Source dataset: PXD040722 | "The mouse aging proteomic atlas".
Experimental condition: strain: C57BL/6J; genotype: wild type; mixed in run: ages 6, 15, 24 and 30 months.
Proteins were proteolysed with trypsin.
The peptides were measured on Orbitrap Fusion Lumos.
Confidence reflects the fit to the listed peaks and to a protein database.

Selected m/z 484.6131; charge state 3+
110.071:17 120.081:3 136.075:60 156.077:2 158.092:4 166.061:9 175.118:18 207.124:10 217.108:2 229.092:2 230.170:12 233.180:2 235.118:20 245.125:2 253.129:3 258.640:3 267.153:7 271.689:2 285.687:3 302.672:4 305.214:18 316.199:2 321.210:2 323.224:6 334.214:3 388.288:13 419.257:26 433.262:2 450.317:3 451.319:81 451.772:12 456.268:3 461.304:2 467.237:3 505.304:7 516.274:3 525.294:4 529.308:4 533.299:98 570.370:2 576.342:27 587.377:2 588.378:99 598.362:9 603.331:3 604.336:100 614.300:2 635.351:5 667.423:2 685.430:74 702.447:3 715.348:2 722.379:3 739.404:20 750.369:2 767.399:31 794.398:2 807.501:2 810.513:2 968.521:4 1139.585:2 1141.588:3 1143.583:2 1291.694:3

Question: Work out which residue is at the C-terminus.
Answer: Lysine, written K.

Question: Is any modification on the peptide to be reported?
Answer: Yes, the peptide is modified: a TMTpro tag on the N-terminus and a TMTpro tag on K7.

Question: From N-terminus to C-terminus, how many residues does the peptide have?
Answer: 7 residues.

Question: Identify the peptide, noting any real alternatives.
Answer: (tmtpro)-NNAYPHK(tmtpro)
How sure: 0.99
Competing matches: none in contention

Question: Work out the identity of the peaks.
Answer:
110.071 → imm(H)
136.075 → imm(Y)
207.124 → internal-PH-CO
235.118 → internal-PH
305.214 → whole tag
419.257 → b_1
451.319 → y_1
505.304 → a_2
516.274 → b_2-NH3
533.299 → b_2
570.370 → y_2-H2O
576.342 → a_3
588.378 → y_2
604.336 → b_3
667.423 → y_3-H2O
685.430 → y_3
739.404 → a_4
750.369 → b_4-NH3
767.399 → b_4

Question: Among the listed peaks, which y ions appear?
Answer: y1, y2 and y3.

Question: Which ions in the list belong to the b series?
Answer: b1, b2, b3 and b4.